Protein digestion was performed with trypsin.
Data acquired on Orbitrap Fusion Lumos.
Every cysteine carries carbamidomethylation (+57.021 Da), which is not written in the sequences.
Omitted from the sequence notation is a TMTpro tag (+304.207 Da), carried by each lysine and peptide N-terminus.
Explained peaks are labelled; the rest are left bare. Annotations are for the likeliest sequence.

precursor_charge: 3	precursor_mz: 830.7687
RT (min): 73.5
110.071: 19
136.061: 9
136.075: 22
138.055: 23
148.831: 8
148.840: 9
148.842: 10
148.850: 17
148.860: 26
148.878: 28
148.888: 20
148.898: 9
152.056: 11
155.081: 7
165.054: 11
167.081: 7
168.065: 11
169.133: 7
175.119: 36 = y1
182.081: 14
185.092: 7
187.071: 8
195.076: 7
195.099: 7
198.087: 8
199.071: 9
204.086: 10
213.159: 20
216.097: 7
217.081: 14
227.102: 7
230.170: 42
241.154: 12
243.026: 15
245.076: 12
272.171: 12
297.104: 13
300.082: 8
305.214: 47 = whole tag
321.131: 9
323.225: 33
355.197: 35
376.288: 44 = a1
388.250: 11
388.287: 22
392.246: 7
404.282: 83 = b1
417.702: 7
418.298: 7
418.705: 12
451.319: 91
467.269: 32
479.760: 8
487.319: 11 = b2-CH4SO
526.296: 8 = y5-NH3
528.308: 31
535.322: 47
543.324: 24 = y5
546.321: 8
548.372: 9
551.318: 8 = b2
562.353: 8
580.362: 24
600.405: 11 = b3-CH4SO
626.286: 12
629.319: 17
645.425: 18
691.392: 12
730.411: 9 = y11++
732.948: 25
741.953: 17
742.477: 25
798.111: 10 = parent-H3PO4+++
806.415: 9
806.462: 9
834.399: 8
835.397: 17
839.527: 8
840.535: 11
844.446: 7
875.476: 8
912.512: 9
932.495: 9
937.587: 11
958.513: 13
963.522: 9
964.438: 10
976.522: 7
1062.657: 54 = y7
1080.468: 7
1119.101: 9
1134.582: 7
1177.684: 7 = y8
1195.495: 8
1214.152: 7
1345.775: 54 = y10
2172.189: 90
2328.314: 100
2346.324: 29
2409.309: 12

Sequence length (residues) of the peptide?
It has 17 residues.

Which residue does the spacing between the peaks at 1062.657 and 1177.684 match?
The distance between the peaks is 115.027, which fits the residue mass of aspartate (D), 115.027.

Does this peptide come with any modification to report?
Yes (oxidation on M2 and phosphorylation on T6).

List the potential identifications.
VM[Oxidation]LGET[Phospho]NPADSKPGTIR (high)

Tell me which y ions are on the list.
y1, y5, y7, y8, y10 and y11.